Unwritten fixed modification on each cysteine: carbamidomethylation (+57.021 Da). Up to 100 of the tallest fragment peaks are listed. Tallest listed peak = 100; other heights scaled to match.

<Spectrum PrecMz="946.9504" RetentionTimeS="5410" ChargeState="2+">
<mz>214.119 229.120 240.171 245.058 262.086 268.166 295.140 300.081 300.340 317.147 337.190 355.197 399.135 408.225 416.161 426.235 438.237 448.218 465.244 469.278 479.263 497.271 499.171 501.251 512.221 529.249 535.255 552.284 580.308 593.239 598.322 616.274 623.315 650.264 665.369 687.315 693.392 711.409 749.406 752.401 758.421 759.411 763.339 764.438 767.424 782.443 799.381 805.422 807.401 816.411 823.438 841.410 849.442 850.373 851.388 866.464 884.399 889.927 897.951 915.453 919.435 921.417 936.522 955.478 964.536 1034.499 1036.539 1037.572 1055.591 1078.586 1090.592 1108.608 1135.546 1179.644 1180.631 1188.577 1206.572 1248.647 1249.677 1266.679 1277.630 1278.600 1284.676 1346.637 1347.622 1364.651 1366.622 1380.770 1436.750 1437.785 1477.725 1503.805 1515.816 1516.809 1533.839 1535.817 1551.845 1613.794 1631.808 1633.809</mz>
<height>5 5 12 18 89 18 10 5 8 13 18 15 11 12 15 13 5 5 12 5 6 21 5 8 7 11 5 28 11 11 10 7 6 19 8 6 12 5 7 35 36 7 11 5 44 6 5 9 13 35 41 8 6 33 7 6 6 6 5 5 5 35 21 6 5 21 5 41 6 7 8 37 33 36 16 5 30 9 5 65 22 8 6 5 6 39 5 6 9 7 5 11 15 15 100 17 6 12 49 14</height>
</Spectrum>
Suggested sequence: NM(ox)PGLSAATLASLGGTS(ph)SR(+6) (prob. 0.60); else NM(ox)PGLSAATLASLGGT(ph)SSR(+6) (prob. 0.20); else NM(ox)PGLSAATLASLGGTSS(ph)R(+6) (prob. 0.15)
Source protein: Leucine-rich repeat flightless-interacting protein 1 (LRRFIP1, Q32MZ4)
Location: 99-117
Species: Homo sapiens
Neutral mass: 1891.886 Da
Fragment matches, assuming the first: b2-NH3 (245.06), b2 (262.09), y2 (268.17), b3-CH4SO (295.14), y3-H3PO4 (337.19), int(PGLS) (355.20), b4-NH3 (399.14), b4 (416.16), int(PGLSA) (426.24), y4-H3PO4 (438.24), b5-CH4SO (465.24), int(PGLSAA) (497.27), a5 (501.25), b5-NH3 (512.22), b5 (529.25), y6-H3PO4 (552.28), y5 (593.24), b6 (616.27), b7-CH4SO (623.32), y6 (650.26), y7-H3PO4 (665.37), b7 (687.32), y8-H3PO4 (752.40), y7 (763.34), y17-H3PO4^2 (767.42), y17-H2O^2 (807.40), y17^2 (816.41), y9-H3PO4 (823.44), y8 (850.37), y18^2 (889.93), precursor-H3PO4^2 (897.95), y9 (921.42), y10-H3PO4 (936.52), y10 (1034.50), y11-H3PO4 (1037.57), y12-H3PO4 (1108.61), y11 (1135.55), y13-H3PO4 (1179.64), y12-H2O (1188.58), y12 (1206.57), y14-H3PO4 (1266.68), y13 (1277.63), y14-H2O (1346.64), y14-NH3 (1347.62), y14 (1364.65), y15 (1477.73), y17-H3PO4 (1533.84), y17-H2O (1613.79), y17 (1631.81)

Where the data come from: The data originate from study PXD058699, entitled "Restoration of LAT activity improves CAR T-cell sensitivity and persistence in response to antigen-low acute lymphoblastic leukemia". The sample comes from Homo sapiens. Conditions of this sample: strain: Jurkat (CD22BBz CAR clone) co-incubated with NALM6; material: cells; time: 15 min co-incubation; extract: phosphopeptides (TiO2 and Fe-NTA enrichment); fraction: high pH fraction 6. Enzymatic digestion was performed using trypsin. Fragmentation by HCD; spectra measured on Q Exactive HF-X.